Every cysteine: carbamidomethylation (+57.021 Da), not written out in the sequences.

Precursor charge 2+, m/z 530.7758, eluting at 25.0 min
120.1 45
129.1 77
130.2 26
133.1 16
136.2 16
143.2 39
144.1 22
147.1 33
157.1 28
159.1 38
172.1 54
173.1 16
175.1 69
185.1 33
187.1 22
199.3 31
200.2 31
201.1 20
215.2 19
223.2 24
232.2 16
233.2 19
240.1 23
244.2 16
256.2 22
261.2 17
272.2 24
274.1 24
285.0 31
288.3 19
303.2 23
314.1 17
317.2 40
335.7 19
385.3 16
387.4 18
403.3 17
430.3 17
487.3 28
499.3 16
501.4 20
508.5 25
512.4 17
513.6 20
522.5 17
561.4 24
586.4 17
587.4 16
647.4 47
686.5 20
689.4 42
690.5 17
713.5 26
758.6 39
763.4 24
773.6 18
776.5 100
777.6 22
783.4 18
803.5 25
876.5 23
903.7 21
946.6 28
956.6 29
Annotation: y7 at 776.5 | y1-H2O at 129.1 | b2 at 172.1 | y6 at 647.4 | y3 at 317.2 | y1 at 147.1 | b3 at 285.0 | y9 at 946.6 | y5 at 487.3 | y7 isotope at 777.6 | b8-H2O at 783.4 | y4 at 430.3 | y5 2+ at 244.2
Best match: NGLECGIGIK (0.99)
Elemental formula: C44H77N13O15S; Matched intensity: 29%; Backbone bonds with an ion: 8 of 9; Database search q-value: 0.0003; From protein: Translation initiation factor IF-2 (infB, P57458); Position in protein: 832-841; Stretches of unproven order: G8-I9

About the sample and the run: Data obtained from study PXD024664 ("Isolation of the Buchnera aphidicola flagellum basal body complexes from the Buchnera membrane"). Source species: Buchnera aphidicola str. APS (Acyrthosiphon pisum). Recorded for this sample: strain: APS (symbiont of Acyrthosiphon pisum); material: Buchnera cells isolated from pea aphids; host: Acyrthosiphon pisum line LSR1, 4th instar. Digestion: trypsin. Run on Orbitrap Fusion. Low-resolution MS/MS; allow 0.5 m/z on fragment masses.